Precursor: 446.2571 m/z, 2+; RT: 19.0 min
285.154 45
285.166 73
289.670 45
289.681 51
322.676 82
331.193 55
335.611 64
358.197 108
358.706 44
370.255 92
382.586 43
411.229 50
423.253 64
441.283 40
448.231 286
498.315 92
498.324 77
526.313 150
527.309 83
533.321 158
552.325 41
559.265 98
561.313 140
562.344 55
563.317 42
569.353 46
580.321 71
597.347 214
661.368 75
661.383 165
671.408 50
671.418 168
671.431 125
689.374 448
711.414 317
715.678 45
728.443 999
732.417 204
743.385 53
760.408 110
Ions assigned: 331.193 (y_3 +QAL) | 671.418 (y_6 +ARI) | 728.443 (y_7 +G) | 448.231 (b_4) | 561.313 (b_5 +I) | 689.374 (b_6 +Q) | 760.408 (b_7 +A) | 711.414 (y_7-NH3) | 743.385 (b_7-NH3) | 533.321 (a_5) | 732.417 (a_7) | 285.166 (int GAR)
Proposed peptide: YGARIQAL (confidence 99%)
Chemical formula: C40H66N12O11; Precursor mass error: +2.5 ppm; Matched intensity: 58%; Bond coverage: 6 of 7; Protein match: Catalase (Cat, P24270); Protein's organism: Mus musculus; Observed mass: 890.500 Da; Residues the ladder does not order: A3-R4

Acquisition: The sample was obtained from Mus musculus. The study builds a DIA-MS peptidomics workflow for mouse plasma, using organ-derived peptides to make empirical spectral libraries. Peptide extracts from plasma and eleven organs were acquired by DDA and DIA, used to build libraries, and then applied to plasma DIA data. The analysis was done without digesting the sample with a protease. Acquired on timsTOF HT.